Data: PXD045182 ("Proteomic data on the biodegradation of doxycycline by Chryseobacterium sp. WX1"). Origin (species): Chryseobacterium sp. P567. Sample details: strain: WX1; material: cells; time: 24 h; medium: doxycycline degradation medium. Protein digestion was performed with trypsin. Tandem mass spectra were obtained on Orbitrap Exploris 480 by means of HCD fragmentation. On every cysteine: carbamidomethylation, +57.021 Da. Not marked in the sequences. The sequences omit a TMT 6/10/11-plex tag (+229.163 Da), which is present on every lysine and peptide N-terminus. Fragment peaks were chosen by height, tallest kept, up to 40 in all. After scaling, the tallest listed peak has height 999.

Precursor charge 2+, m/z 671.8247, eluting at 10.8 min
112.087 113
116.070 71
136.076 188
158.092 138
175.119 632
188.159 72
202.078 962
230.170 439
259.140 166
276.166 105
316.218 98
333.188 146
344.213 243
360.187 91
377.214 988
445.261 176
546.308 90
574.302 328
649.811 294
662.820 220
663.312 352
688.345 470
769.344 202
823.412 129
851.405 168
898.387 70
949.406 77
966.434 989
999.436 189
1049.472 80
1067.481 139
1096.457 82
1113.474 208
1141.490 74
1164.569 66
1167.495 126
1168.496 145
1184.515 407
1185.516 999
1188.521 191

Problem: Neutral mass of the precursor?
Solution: 1341.635 Da, from (m/z − 1.00728) × 2.

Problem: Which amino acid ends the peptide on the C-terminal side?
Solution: Arginine, i.e. R.

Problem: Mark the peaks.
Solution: immonium R-NH3 = 112.09, immonium Y = 136.08, y1-NH3 = 158.09, y1 = 175.12, tag ion = 230.17, y2-NH3 = 259.14, y2 = 276.17, a1 = 316.22, b1 = 344.21, y3-NH3 = 360.19, y3 = 377.21, b2 = 445.26, a3 = 546.31, b3 = 574.30, prec-H2O^2+ = 662.82, prec-NH3^2+ = 663.31, b4 = 688.35, y6 = 769.34, a5 = 823.41, b5 = 851.41, y7 = 898.39, b6-NH3 = 949.41, b6 = 966.43, y8 = 999.44, b7-H2O = 1049.47, b7 = 1067.48

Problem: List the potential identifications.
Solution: NTENYDTTR [99%]

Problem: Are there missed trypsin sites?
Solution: None were missed.

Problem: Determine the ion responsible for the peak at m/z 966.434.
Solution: The signal at m/z 966.434 corresponds to b6, namely the first 6 residues (NTENYD), charge 1+.

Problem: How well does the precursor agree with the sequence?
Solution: -1.1 ppm, based on a calculated m/z of 671.8255.

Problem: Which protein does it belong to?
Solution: Endonuclease (EU348_06530, A0A411DKG4, Chryseobacterium indologenes), residues 129 to 137.